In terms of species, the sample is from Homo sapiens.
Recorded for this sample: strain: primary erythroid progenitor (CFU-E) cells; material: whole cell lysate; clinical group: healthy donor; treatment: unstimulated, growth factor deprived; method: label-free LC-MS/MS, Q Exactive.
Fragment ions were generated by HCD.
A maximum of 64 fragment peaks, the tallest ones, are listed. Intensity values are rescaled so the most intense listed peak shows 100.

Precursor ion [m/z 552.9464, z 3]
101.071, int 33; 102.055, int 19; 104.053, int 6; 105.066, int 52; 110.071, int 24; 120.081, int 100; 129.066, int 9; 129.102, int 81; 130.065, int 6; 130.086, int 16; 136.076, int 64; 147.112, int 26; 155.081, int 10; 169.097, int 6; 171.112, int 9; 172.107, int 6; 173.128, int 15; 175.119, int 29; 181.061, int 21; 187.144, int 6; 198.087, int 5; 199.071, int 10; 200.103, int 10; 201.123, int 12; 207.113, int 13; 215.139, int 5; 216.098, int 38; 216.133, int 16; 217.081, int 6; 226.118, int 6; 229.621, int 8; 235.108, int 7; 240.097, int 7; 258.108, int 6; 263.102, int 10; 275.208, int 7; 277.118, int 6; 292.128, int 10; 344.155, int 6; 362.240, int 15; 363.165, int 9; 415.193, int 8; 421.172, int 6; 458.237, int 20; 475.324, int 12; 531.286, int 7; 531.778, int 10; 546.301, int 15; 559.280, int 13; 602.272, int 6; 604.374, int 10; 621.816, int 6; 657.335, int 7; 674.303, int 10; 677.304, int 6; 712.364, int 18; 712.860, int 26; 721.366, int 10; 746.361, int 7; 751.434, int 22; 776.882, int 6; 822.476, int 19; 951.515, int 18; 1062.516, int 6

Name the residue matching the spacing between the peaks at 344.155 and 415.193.
The spacing comes out at 71.038. That corresponds to alanine (A), residue mass 71.037.

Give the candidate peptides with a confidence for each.
- SQQAYQEAFEISKK	confident, 99%

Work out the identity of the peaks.
imm Q 101.071
imm E 102.055
imm F 120.081
y1-H2O 129.102
y1-NH3 130.086
imm Y 136.076
y1 147.112
internal QA-CO 172.107
internal IS-CO 173.128
b2-H2O 198.087
b2-NH3 199.071
internal QA 200.103
internal IS 201.123
internal AY-CO 207.113
b2 216.098
internal SK 216.133
internal AY 235.108
internal QE-H2O 240.097
internal QE 258.108
y2 275.208
internal FE 277.118
internal YQ 292.128
b3 344.155
y3 362.240
internal QAY 363.165
b4 415.193
internal YQE 421.172
y4 475.324
y9-H2O²⁺ 531.286
y9-NH3²⁺ 531.778
y10²⁺ 621.816
y11²⁺ 657.335
y12-H2O²⁺ 712.364
y12-NH3²⁺ 712.860
y12²⁺ 721.366
y6 751.434
y13-NH3²⁺ 776.882
y7 822.476
y8 951.515